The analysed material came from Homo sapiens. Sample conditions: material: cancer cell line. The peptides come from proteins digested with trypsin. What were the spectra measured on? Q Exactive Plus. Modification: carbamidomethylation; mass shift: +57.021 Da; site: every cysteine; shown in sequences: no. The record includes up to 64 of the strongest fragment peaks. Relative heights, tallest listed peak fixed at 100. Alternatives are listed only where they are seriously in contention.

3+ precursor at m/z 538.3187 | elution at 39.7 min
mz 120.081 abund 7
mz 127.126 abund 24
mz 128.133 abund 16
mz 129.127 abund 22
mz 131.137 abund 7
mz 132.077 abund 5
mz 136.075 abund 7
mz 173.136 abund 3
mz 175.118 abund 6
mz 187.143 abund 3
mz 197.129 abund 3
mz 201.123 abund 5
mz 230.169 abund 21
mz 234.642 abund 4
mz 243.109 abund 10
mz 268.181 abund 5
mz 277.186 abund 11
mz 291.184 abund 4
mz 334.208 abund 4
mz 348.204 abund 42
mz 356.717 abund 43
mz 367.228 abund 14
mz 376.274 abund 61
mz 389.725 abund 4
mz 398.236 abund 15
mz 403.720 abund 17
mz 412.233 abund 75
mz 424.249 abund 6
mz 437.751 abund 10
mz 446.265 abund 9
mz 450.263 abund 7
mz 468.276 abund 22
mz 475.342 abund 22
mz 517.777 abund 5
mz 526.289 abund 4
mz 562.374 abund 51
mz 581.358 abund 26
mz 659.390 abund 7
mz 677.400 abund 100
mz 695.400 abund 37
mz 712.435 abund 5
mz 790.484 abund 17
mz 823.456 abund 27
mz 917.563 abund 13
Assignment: no reliable match